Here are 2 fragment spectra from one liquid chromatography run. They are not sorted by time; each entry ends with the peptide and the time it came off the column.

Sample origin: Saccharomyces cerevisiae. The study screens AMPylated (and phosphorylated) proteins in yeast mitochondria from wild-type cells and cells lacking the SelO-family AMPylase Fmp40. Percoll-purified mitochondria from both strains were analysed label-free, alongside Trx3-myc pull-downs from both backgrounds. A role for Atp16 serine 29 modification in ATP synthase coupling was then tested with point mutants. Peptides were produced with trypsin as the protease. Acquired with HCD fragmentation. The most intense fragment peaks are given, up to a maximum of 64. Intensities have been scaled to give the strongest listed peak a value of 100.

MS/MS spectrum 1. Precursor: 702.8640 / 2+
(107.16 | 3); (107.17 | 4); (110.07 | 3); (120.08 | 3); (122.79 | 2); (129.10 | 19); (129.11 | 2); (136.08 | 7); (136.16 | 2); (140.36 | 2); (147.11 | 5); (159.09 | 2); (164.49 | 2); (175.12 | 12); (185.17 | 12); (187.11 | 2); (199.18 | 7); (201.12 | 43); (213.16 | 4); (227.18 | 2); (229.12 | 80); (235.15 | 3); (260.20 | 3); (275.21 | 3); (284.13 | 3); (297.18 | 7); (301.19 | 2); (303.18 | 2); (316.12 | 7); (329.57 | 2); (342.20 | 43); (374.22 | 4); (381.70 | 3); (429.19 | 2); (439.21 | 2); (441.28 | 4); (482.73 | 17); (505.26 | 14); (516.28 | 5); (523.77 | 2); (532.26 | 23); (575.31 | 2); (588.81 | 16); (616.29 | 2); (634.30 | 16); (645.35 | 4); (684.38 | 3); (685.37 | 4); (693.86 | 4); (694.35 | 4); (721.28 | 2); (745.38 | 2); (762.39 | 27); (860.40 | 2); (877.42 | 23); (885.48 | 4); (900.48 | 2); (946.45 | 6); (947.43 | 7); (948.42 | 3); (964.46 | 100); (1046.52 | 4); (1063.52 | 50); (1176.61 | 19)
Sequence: DLLVSDKEMAQR
ID confidence: very strong
Fragment annotation:
(107.16 | 3) "unknown"; (107.17 | 4) "unknown"; (110.07 | 3) "unknown"; (120.08 | 3) "unknown"; (122.79 | 2) "unknown"; (129.10 | 19) "unknown"; (129.11 | 2) "imm(R)"; (136.08 | 7) "unknown"; (136.16 | 2) "unknown"; (140.36 | 2) "unknown"; (147.11 | 5) "unknown"; (159.09 | 2) "unknown"; (164.49 | 2) "unknown"; (175.12 | 12) "y1"; (185.17 | 12) "internal LV-CO"; (187.11 | 2) "internal VS"; (199.18 | 7) "internal LL-CO"; (201.12 | 43) "a2"; (213.16 | 4) "internal LV"; (227.18 | 2) "internal LL"; (229.12 | 80) "b2"; (235.15 | 3) "unknown"; (260.20 | 3) "unknown"; (275.21 | 3) "unknown"; (284.13 | 3) "unknown"; (297.18 | 7) "unknown"; (301.19 | 2) "unknown"; (303.18 | 2) "y2"; (316.12 | 7) "unknown"; (329.57 | 2) "unknown"; (342.20 | 43) "b3"; (374.22 | 4) "y3"; (381.70 | 3) "y6²⁺"; (429.19 | 2) "unknown"; (439.21 | 2) "y7²⁺"; (441.28 | 4) "b4"; (482.73 | 17) "y8²⁺"; (505.26 | 14) "y4"; (516.28 | 5) "unknown"; (523.77 | 2) "unknown"; (532.26 | 23) "y9²⁺"; (575.31 | 2) "unknown"; (588.81 | 16) "y10²⁺"; (616.29 | 2) "y5-H2O"; (634.30 | 16) "y5"; (645.35 | 4) "y11²⁺"; (684.38 | 3) "unknown"; (685.37 | 4) "unknown"; (693.86 | 4) "precursor-H2O²⁺"; (694.35 | 4) "precursor-NH3²⁺"; (721.28 | 2) "unknown"; (745.38 | 2) "y6-NH3"; (762.39 | 27) "y6"; (860.40 | 2) "y7-NH3"; (877.42 | 23) "y7"; (885.48 | 4) "unknown"; (900.48 | 2) "b8"; (946.45 | 6) "y8-H2O"; (947.43 | 7) "y8-NH3"; (948.42 | 3) "unknown"; (964.46 | 100) "y8"; (1046.52 | 4) "unknown"; (1063.52 | 50) "y9"; (1176.61 | 19) "y10"
Eluted at 39.7 min

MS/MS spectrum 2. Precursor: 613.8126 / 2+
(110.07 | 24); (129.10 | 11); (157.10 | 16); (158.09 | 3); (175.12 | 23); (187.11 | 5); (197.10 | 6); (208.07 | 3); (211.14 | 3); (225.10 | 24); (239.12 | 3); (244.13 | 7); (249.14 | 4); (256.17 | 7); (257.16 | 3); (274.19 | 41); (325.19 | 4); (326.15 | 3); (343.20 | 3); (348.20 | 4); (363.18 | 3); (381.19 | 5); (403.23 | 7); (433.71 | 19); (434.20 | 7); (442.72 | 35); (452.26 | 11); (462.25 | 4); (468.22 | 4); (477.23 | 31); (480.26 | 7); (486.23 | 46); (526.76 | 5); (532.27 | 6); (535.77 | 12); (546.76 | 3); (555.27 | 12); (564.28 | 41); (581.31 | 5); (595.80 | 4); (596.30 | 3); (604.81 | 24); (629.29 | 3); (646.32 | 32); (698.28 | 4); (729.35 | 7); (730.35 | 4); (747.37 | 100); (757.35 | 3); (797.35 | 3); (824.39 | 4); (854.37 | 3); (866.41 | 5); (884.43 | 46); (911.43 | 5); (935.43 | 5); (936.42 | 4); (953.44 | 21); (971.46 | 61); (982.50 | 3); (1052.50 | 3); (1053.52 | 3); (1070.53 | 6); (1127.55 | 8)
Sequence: VGVSHTNEEVR
ID confidence: very strong
Fragment annotation:
(110.07 | 24) "imm(H)"; (129.10 | 11) "a2"; (157.10 | 16) "b2"; (158.09 | 3) "y1-NH3"; (175.12 | 23) "y1"; (187.11 | 5) "internal VS"; (197.10 | 6) "internal SH-CO"; (208.07 | 3) "unknown"; (211.14 | 3) "unknown"; (225.10 | 24) "internal SH"; (239.12 | 3) "internal HT"; (244.13 | 7) "internal GVS"; (249.14 | 4) "unknown"; (256.17 | 7) "b3"; (257.16 | 3) "y2-NH3"; (274.19 | 41) "y2"; (325.19 | 4) "b4-H2O"; (326.15 | 3) "internal SHT"; (343.20 | 3) "b4"; (348.20 | 4) "unknown"; (363.18 | 3) "unknown"; (381.19 | 5) "internal GVSH"; (403.23 | 7) "y3"; (433.71 | 19) "y7-H2O²⁺"; (434.20 | 7) "y7-NH3²⁺"; (442.72 | 35) "y7²⁺"; (452.26 | 11) "a5"; (462.25 | 4) "b5-H2O"; (468.22 | 4) "unknown"; (477.23 | 31) "unknown"; (480.26 | 7) "b5"; (486.23 | 46) "y8²⁺"; (526.76 | 5) "unknown"; (532.27 | 6) "y4"; (535.77 | 12) "y9²⁺"; (546.76 | 3) "unknown"; (555.27 | 12) "y10-H2O²⁺"; (564.28 | 41) "y10²⁺"; (581.31 | 5) "b6"; (595.80 | 4) "unknown"; (596.30 | 3) "unknown"; (604.81 | 24) "precursor-H2O²⁺"; (629.29 | 3) "y5-NH3"; (646.32 | 32) "y5"; (698.28 | 4) "unknown"; (729.35 | 7) "y6-H2O"; (730.35 | 4) "unknown"; (747.37 | 100) "y6"; (757.35 | 3) "unknown"; (797.35 | 3) "unknown"; (824.39 | 4) "b8"; (854.37 | 3) "unknown"; (866.41 | 5) "y7-H2O"; (884.43 | 46) "y7"; (911.43 | 5) "unknown"; (935.43 | 5) "b9-H2O"; (936.42 | 4) "b9-NH3"; (953.44 | 21) "b9"; (971.46 | 61) "y8"; (982.50 | 3) "unknown"; (1052.50 | 3) "b10"; (1053.52 | 3) "unknown"; (1070.53 | 6) "y9"; (1127.55 | 8) "y10"
Eluted at 14.7 min